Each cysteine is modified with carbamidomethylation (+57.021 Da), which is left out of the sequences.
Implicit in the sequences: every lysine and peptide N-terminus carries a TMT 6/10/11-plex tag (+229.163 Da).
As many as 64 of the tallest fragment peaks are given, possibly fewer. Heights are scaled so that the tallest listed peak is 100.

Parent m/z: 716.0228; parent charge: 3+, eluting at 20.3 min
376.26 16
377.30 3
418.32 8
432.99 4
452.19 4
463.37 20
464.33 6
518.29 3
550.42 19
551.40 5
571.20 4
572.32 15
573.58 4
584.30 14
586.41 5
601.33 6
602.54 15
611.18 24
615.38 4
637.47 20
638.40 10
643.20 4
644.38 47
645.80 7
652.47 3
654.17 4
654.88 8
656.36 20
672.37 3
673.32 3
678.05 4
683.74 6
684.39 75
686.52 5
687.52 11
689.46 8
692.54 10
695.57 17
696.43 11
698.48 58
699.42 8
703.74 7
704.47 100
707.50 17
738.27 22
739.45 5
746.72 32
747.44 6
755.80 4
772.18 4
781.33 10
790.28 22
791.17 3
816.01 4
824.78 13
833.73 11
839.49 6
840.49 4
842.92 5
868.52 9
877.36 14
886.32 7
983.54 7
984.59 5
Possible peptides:
- STPAMM[Oxidation]NGQGSTTSSSK [50%]
- STPAM[Oxidation]MNGQGSTTSSSK [40%]
The doubt is over which residue is modified.
From protein: Zinc finger protein AEBP2 (AEBP2, Q6ZN18) | Residues: 241-257 | Organism: Homo sapiens | Neutral mass: 2145.047 Da
Fragment assignments (first sequence):
m/z 376.26: y1
m/z 463.37: y2
m/z 550.42: y3
m/z 637.47: y4
m/z 839.49: y6
m/z 983.54: y8
m/z 781.33: y13^2
m/z 418.32: b2
m/z 586.41: b4
m/z 518.29: b8^2
m/z 611.18: b10^2
m/z 746.72: b13-H2O^2
m/z 689.46: a5
m/z 377.30: y1 iso1
m/z 464.33: y2 iso1
m/z 551.40: y3 iso1
m/z 638.40: y4 iso1
m/z 984.59: y8 iso1

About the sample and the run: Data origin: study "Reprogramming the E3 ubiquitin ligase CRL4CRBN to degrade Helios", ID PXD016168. The material is from Homo sapiens. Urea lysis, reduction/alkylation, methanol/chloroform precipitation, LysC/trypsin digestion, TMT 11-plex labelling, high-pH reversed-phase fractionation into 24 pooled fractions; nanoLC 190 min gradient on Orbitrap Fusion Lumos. Cleaved with trypsin. For these measurements the instrument was Orbitrap Fusion Lumos and fragmentation was done by CID. MS2 resolution: low (0.5 m/z tolerance).